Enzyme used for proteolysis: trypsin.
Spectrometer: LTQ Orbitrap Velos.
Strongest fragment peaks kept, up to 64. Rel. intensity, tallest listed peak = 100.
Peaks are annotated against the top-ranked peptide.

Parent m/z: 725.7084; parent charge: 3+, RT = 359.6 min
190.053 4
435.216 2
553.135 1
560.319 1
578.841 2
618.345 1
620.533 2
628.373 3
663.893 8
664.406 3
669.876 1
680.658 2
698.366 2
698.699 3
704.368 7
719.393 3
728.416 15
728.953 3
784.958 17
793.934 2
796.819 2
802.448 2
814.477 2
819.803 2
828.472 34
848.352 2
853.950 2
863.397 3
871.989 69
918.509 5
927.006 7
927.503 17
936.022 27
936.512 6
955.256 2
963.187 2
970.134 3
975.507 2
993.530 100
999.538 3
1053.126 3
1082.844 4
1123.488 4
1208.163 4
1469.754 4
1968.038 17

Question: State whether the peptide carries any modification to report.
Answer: Yes, it is modified: acetylation on the N-terminus and oxidation on M1.

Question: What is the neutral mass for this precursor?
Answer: Result 2174.103 Da; calc: (m/z − 1.00728) × 3.

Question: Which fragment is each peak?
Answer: 560.319 [y5] | 578.841 [y10 2+] | 628.373 [y11 2+ +V] | 663.893 [y12 2+ +A] | 728.416 [y13 2+ +E] | 784.958 [y14 2+ +L] | 828.472 [y15 2+ +S] | 871.989 [y16 2+ +S] | 936.022 [y17 2+ +Q] | 993.530 [y18 2+ +D] | 190.053 [b1 +(ac)-M(ox)] | 927.006 [y17-H2O 2+] | 927.503 [y17-NH3 2+] | 1968.038 [y18-H2O] | 704.368 [prec-CH4SO 3+]

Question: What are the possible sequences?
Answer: (ac)-M(ox)DQSSLEAVVVRLEQAVSR, probability 99%